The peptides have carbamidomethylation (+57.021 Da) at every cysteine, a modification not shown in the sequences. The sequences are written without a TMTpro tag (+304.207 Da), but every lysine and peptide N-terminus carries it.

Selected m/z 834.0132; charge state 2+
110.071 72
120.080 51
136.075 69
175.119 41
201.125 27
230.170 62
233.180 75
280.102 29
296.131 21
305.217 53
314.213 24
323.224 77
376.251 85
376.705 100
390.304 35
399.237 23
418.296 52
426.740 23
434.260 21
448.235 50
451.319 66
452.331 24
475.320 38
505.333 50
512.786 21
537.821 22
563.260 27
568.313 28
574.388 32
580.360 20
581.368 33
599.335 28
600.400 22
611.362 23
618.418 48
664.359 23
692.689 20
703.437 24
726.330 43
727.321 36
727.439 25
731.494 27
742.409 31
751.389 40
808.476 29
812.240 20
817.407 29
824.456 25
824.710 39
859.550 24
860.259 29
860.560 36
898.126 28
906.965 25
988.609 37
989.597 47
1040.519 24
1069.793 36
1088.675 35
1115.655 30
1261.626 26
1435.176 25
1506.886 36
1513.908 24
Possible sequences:
* LSLLQEVEK	almost certain
Chemical formula: C63[13C]14H133N13[15N]4O22; Calculated monoisotopic mass: 1666.0162 Da; Mass error: -2.6 ppm; Matched intensity: 18%; Cleavages seen: 8 of 8; Source protein: Kinesin-like protein KIF1A (KIF1A, Q12756); Residues: 1382-1390; Organism: Homo sapiens; Precursor neutral mass: 1666.012 Da; Order not shown by the fragments: none
Annotated peaks: 451.319 [y1]; 580.360 [y2]; 808.476 [y4]; 418.296 [b1]; 505.333 [b2]; 618.418 [b3]; 731.494 [b4]; 859.550 [b5]; 988.609 [b6]; 600.400 [b3-H2O]; 390.304 [a1]

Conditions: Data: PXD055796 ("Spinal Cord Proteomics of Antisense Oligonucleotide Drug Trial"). Material from Homo sapiens was analysed. The sample: run type: fraction series; material: spinal cord tissue; extract: high-pH reversed-phase peptide fraction; fraction: 06. Digestion was done with trypsin. Tandem mass spectra were obtained on Orbitrap Astral by means of HCD fragmentation.